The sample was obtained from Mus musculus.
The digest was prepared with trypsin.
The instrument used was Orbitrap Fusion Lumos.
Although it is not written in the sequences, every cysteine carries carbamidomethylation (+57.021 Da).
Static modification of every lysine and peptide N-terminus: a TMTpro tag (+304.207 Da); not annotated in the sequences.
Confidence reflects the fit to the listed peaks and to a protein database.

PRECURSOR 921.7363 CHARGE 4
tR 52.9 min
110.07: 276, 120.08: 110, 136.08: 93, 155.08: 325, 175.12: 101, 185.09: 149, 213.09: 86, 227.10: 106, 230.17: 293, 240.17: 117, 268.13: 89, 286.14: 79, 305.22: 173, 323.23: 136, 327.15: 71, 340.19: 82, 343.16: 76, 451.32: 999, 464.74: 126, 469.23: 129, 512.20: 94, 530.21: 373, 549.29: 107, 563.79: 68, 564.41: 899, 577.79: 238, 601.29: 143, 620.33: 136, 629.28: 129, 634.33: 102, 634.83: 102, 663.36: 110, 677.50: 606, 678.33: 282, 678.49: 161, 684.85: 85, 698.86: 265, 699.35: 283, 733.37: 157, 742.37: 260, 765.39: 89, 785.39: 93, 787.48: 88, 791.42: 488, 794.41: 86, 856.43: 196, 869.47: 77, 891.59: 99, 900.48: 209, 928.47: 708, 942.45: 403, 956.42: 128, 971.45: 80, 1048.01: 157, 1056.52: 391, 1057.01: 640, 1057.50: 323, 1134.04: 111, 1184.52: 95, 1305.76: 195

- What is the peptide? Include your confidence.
  EDELHPELESLDGDLDPGLPSTEDVILK, high

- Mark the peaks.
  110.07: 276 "imm(H)", 120.08: 110 "unknown", 136.08: 93 "unknown", 155.08: 325 "int(PG)", 175.12: 101 "unknown", 185.09: 149 "int(PS)", 213.09: 86 "int(DP)", 227.10: 106 "int(PE)", 230.17: 293 "unknown", 240.17: 117 "unknown", 268.13: 89 "unknown", 286.14: 79 "int(LDG)", 305.22: 173 "intact tag", 323.23: 136 "unknown", 327.15: 71 "unknown", 340.19: 82 "int(PEL)", 343.16: 76 "unknown", 451.32: 999 "y1", 464.74: 126 "b5^2", 469.23: 129 "int(PELE)", 512.20: 94 "unknown", 530.21: 373 "int(PSTED)", 549.29: 107 "b2", 563.79: 68 "unknown", 564.41: 899 "y2", 577.79: 238 "b7^2", 601.29: 143 "unknown", 620.33: 136 "unknown", 629.28: 129 "unknown", 634.33: 102 "b8^2", 634.83: 102 "b8^2 M+1", 663.36: 110 "unknown", 677.50: 606 "y3", 678.33: 282 "b3", 678.49: 161 "unknown", 684.85: 85 "unknown", 698.86: 265 "b9^2", 699.35: 283 "b9^2 M+1", 733.37: 157 "b10-18^2", 742.37: 260 "b10^2", 765.39: 89 "unknown", 785.39: 93 "unknown", 787.48: 88 "unknown", 791.42: 488 "b4", 794.41: 86 "unknown", 856.43: 196 "b12^2", 869.47: 77 "unknown", 891.59: 99 "y5", 900.48: 209 "a5", 928.47: 708 "b5", 942.45: 403 "b14^2", 956.42: 128 "unknown", 971.45: 80 "unknown", 1048.01: 157 "unknown", 1056.52: 391 "b16^2", 1057.01: 640 "unknown", 1057.50: 323 "unknown", 1134.04: 111 "unknown", 1184.52: 95 "unknown", 1305.76: 195 "y9"

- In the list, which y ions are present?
  y1, y2, y3, y5 and y9.

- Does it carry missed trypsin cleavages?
  Missed sites: 0.

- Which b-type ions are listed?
  b2, b3, b4, b5, b7, b8, b9, b10, b12, b14 and b16.

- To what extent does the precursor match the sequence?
  The deviation from the calculated m/z of 921.7313 is +5.4 ppm.